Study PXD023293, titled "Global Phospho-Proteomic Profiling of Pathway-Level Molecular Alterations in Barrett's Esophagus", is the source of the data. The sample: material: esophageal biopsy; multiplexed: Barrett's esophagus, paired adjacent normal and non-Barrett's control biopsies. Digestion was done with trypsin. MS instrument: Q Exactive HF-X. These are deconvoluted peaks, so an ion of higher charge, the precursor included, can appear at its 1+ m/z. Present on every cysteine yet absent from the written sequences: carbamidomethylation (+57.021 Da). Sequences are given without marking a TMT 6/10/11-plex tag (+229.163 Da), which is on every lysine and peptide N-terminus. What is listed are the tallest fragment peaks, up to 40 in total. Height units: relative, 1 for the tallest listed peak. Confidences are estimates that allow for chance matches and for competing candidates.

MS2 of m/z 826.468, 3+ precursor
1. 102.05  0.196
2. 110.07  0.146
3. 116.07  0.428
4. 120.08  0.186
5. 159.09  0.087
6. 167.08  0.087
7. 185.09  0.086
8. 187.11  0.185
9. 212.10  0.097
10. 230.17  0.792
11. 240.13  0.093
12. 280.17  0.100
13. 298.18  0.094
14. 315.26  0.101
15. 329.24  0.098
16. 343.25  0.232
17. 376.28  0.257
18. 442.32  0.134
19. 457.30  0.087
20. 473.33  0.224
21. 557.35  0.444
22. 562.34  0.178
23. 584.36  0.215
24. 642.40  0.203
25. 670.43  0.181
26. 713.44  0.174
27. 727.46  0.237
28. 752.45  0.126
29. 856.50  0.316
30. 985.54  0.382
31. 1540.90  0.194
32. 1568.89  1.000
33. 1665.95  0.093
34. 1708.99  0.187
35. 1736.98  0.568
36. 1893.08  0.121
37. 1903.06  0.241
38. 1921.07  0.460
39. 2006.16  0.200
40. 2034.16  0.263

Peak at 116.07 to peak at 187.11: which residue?
It works out to 71.04, which fits alanine (A) (residue mass 71.04).

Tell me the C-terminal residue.
It is proline (P).

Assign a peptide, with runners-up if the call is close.
IVDLGEEPEKPAPSLVGTAP (high)

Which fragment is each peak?
102.05 imm E; 116.07 y1; 167.08 PS-H2O internal; 185.09 PS internal; 187.11 y2; 230.17 tag ion; 280.17 PSL-H2O internal; 298.18 PSL internal; 315.26 a1; 343.25 b1; 442.32 b2; 557.35 b3; 584.36 PEK internal; 670.43 b4; 727.46 b5; 752.45 PEKPA internal; 856.50 b6; 985.54 b7; 1540.90 a10; 1568.89 b10; 1665.95 b11; 1708.99 a12; 1736.98 b12; 1893.08 a14; 1903.06 b14-H2O; 1921.07 b14; 2006.16 a15; 2034.16 b15

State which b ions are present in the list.
b1, b2, b3, b4, b5, b6, b7, b10, b11, b12, b14 and b15.

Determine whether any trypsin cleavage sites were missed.
No missed cleavages.

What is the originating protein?
Tripartite motif-containing protein 16-like protein (TRIM16L, Q309B1), residues 329 to 348 (not unique: other genes encoding it, 1).